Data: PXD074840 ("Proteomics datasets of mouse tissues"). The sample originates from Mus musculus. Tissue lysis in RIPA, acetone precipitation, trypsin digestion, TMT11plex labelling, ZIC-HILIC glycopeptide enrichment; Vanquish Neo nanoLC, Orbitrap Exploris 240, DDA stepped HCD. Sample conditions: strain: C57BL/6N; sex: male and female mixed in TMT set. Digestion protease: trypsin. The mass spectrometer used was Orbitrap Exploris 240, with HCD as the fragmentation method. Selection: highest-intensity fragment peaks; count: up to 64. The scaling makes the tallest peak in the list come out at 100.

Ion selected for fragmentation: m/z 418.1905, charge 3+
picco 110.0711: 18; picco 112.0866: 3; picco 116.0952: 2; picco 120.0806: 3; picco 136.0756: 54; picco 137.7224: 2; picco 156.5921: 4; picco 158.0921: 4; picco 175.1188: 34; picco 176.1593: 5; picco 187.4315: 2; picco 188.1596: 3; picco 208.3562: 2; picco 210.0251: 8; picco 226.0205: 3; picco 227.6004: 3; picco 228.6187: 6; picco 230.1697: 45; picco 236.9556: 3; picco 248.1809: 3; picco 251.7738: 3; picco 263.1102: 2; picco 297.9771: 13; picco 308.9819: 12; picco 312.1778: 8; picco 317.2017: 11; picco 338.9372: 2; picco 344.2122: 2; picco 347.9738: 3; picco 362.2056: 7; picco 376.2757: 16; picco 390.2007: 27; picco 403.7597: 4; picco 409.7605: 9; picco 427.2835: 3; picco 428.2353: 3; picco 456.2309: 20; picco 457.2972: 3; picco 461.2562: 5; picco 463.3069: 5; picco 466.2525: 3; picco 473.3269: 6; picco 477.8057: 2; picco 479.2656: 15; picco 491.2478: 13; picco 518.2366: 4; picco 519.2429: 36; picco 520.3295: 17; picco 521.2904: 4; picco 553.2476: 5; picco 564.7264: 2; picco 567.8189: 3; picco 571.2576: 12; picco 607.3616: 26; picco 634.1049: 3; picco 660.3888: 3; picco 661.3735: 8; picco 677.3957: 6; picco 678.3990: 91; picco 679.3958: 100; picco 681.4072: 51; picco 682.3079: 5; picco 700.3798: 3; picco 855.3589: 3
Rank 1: [TMT6plex]-C[Carbamidomethyl]EYDGSHR
Probability correct: 99%
Calculated mass: 1251.5505 Da
Precursor mass error: -0.7 ppm
Intensity explained: 38%
Backbone bonds with an ion: 6 of 7
Peaks accounted for:
136.0756: imm(Y)
230.1697: whole tag
519.2429: b2
175.1188: y1
390.2007: b1
456.2309: y4
110.0711: imm(H)
491.2478: a2
571.2576: y5
312.1778: y2
362.2056: a1
228.6187: y4²⁺
682.3079: b3
553.2476: y5-H2O
156.5921: y2²⁺
158.0921: y1-NH3
112.0866: imm(R-NH3)